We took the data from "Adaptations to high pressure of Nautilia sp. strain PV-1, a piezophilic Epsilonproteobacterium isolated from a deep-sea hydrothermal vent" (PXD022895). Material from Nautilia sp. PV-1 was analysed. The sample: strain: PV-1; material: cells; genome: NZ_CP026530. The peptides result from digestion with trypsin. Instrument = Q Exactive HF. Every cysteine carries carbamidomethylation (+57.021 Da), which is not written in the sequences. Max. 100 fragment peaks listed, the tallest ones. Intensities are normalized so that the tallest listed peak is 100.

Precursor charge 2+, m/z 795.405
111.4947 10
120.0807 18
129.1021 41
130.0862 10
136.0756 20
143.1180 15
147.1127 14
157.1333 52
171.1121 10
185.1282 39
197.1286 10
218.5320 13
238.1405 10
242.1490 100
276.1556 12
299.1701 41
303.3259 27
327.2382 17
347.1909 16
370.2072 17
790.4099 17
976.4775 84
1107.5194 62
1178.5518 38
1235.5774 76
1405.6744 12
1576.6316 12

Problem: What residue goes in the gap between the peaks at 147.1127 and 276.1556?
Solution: Observed difference: 129.0429. Matching residue: glutamate (E). Residue mass: 129.0426.

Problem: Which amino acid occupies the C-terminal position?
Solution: The residue is lysine (K).

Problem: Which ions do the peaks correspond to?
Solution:
ion	m/z
y1-H2O	129.1021
y1-NH3	130.0862
int. IG-CO	143.1180
y1	147.1127
a2	157.1333
int. IG	171.1121
b2	185.1282
b3	242.1490
y2	276.1556
int. GLGA	299.1701
y3	347.1909
y7	790.4099
y9	976.4775
y10	1107.5194
y11	1178.5518
y12	1235.5774
y14	1405.6744

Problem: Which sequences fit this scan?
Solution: AIGLGAMGEAQMLAEK
Chance of being right: 99%

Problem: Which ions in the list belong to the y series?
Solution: y1, y2, y3, y7, y9, y10, y11, y12 and y14.